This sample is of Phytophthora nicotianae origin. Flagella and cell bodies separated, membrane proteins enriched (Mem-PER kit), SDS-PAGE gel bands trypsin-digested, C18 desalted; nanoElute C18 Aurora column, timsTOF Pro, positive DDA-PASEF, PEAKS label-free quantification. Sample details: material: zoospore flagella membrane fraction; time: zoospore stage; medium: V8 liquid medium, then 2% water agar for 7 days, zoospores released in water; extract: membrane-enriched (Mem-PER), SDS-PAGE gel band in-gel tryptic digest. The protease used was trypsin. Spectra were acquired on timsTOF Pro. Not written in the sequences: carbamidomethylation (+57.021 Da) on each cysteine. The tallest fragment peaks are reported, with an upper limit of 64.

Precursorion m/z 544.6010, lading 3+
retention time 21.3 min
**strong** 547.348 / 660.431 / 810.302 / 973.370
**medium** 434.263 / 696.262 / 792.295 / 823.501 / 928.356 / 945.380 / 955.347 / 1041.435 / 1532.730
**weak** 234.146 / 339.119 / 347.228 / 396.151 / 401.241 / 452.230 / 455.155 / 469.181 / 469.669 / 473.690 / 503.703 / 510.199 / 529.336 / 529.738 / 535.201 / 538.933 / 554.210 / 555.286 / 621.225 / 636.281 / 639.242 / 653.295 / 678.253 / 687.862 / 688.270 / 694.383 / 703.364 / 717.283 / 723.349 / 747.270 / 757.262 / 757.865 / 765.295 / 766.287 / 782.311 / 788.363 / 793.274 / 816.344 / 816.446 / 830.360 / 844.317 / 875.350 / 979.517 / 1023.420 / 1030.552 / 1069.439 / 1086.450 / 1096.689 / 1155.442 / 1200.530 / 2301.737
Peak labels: {"703.364": "y7", "816.446": "y8", "979.517": "y9", "723.349": "y13^2+", "1532.730": "y14", "554.210": "b5", "653.295": "b6", "816.344": "b7", "757.865": "y14-18^2+", "788.363": "a7", "538.933": "precursor-17^3+"}
Candidates: {"VSDDHVYLGGLEAEK": 0.90}
Mods: none
Error: -1.6 ppm
Bonds covered: 6 of 14
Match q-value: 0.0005
Measured neutral mass: 1630.781 Da
Order taken from the database: D3-H5, G9-K15
Probable second peptide in the scan: EEHNEGNYIISLSK, 3+, precursor 544.93. Ions: y2 234.146, y3 347.228, b3 396.151, y4 434.263, b4 510.199, y5 547.348, b5 639.242, y6 660.431, b6 696.262, b7 810.302, b8 973.370, b9 1086.450